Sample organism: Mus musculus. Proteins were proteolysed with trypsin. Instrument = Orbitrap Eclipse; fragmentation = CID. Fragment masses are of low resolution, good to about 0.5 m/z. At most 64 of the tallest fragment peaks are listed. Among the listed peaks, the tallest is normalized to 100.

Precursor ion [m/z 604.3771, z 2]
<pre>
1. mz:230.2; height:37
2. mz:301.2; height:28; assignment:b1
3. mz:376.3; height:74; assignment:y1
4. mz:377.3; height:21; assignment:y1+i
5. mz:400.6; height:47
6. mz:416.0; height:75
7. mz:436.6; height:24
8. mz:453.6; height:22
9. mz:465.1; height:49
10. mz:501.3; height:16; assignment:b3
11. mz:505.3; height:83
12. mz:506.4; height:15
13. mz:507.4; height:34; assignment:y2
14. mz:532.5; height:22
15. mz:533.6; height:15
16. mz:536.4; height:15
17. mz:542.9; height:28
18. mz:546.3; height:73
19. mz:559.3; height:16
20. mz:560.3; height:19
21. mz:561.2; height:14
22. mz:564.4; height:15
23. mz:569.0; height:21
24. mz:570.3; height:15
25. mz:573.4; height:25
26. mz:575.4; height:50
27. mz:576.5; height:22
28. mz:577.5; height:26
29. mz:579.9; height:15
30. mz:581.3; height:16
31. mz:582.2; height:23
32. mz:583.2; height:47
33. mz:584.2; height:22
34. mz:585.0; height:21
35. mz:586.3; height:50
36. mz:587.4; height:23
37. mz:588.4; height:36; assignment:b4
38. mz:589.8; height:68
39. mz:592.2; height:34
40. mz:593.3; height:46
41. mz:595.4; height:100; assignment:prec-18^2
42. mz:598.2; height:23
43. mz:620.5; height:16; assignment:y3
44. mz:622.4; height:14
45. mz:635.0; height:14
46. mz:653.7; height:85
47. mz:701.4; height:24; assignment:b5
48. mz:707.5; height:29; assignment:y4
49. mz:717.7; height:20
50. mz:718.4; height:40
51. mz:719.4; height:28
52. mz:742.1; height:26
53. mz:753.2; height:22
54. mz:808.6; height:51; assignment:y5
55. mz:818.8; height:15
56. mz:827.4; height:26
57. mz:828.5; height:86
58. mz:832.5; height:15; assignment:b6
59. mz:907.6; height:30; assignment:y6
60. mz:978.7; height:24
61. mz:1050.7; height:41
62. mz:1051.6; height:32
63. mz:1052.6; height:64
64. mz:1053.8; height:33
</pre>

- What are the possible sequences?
  (+229.16)-AVTSIMK(+229.16)
Match probability: 99%

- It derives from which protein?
  Zinc finger protein 638 (Znf638, Q61464), residues 724 to 730 (not unique: other genes encoding it, 1).

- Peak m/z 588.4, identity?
  At m/z 588.4 the ion is b4, which denotes the first 4 residues (AVTS), charge 1+.

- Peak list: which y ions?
  y1, y2, y3, y4, y5 and y6.

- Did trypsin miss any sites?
  No missed cleavages.